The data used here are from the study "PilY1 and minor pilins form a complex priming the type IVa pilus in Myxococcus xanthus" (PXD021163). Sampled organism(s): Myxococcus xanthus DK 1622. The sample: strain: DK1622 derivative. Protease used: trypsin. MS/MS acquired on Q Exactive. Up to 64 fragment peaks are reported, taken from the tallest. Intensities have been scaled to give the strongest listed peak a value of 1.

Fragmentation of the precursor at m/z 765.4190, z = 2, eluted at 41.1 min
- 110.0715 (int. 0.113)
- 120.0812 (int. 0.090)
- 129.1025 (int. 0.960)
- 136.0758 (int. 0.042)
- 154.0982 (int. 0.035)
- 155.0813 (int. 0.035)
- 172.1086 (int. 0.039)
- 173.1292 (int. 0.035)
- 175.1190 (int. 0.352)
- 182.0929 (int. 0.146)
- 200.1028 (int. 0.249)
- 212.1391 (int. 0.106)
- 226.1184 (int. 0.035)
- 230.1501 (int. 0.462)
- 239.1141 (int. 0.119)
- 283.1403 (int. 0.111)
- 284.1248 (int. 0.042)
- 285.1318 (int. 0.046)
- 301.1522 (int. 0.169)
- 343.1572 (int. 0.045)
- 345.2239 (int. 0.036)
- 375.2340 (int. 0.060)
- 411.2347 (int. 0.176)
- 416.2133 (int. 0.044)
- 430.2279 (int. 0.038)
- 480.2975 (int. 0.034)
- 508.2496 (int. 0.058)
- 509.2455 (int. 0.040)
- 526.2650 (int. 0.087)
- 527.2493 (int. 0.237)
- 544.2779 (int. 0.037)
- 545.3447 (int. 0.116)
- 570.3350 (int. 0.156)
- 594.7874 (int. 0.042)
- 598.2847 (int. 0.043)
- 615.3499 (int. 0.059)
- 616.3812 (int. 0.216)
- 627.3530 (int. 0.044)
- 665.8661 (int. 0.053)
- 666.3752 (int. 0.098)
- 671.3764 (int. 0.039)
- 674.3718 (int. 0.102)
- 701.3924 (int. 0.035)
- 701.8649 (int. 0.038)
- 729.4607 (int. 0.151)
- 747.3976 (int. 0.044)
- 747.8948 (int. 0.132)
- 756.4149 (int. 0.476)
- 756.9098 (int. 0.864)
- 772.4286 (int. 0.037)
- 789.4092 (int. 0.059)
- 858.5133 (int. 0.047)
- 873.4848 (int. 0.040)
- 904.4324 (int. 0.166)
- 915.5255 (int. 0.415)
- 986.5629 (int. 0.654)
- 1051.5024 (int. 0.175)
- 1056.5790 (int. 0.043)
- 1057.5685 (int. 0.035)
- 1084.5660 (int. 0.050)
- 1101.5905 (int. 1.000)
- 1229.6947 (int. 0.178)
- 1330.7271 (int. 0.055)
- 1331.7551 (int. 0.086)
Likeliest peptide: QATKDAGEIAGLTVR, 99%
Modifications: none
Chemical formula: C64H112N20O23
Calculated monoisotopic mass: 1528.8209 Da
Share of listed intensity explained: 68%
Bond coverage: 12 of 14
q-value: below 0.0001
Organism: Myxococcus xanthus
Neutral mass: 1528.823 Da
Assigned peaks: 172.1086 a2; 175.1190 y1; 182.0929 b2-H2O; 200.1028 b2; 212.1391 int TK-H2O; 230.1501 int TK; 283.1403 b3-H2O; 284.1248 b3-NH3; 301.1522 b3; 375.2340 y3; 411.2347 b4-H2O; 416.2133 int ATKD; 526.2650 b5-H2O; 527.2493 b5-NH3; 544.2779 b5; 545.3447 y5; 598.2847 b6-NH3; 615.3499 y12++; 616.3812 y6; 665.8661 y13++; 701.3924 y14++; 729.4607 y7; 756.4149 precursor-H2O++; 756.9098 precursor-NH3++; 858.5133 y8; 915.5255 y9; 986.5629 y10; 1084.5660 y11-NH3; 1101.5905 y11; 1229.6947 y12; 1330.7271 y13